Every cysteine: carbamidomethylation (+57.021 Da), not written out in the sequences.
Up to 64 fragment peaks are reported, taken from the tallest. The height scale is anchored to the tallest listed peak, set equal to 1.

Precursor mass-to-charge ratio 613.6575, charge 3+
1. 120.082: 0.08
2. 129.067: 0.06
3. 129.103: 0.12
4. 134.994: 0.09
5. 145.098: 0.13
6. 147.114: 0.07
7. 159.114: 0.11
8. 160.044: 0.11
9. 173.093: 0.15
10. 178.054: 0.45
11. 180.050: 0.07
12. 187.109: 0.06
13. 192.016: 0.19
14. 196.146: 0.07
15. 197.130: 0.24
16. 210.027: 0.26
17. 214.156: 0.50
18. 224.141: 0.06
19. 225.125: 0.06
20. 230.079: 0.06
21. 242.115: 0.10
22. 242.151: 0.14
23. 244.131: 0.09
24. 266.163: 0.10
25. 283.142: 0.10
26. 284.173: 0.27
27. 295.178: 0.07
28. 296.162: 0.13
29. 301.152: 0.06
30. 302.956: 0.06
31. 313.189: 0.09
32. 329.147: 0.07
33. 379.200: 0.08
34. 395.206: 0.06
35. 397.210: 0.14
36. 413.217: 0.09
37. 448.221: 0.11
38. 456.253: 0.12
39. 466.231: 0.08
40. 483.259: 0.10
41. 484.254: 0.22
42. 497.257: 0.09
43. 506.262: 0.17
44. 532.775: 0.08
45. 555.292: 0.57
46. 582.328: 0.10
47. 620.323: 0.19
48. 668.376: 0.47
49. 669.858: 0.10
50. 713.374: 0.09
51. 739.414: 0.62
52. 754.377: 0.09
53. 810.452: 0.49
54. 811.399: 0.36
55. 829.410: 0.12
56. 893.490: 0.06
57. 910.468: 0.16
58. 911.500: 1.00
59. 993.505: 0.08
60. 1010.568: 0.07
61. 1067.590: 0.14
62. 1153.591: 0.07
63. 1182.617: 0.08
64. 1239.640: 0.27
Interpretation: QIATSVGDGVTAAIAAEHK (0.99)
Chemical formula: C78H131N23O28 | Theoretical neutral mass: 1837.9534 Da | Matched intensity: 76% | Backbone bonds with an ion: 17 of 18 | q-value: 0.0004 | Protein match: Thioredoxin reductase (trxB, Q1PXG5) | Position in protein: 284-302 | Species: Kuenenia stuttgartiensis
Ion assignments: y1 (147.114) | y2 (284.173) | y3 (413.217) | y4 (484.254) | y5 (555.292) | y6 (668.376) | y7 (739.414) | y8 (810.452) | y9 (911.500) | y9++ (456.253) | y10 (1010.568) | y11 (1067.590) | y12 (1182.617) | y13 (1239.640) | y13++ (620.323) | y14++ (669.858) | y15++ (713.374) | b2 (242.151) | b3 (313.189) | b9 (829.410) | y1-H2O (129.103) | y2-H2O (266.163) | y3-H2O (395.206) | y9-H2O (893.490) | b2-H2O (224.141) | b2-NH3 (225.125) | b3-H2O (295.178) | b3-NH3 (296.162) | b4-NH3 (397.210) | b5-H2O (483.259) | b6-H2O (582.328) | b8-H2O (754.377) | b9-H2O (811.399) | b10-H2O (910.468) | b13-H2O (1153.591) | a2 (214.156) | int(AT-CO) (145.098) | int(SV-CO) (159.114) | int(AT) (173.093) | int(SV) (187.109) | int(GDG) (230.079) | int(SVG) (244.131) | int(VGDG) (329.147)

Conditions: Organism(s): Candidatus Kuenenia stuttgartensis. The sample: run type: fraction series; strain: CSTR1; material: cell extract; extract: size exclusion fraction F18 (0.5 mL); fraction: F18. Proteins were proteolysed with trypsin. These are HCD spectra acquired on Orbitrap Fusion.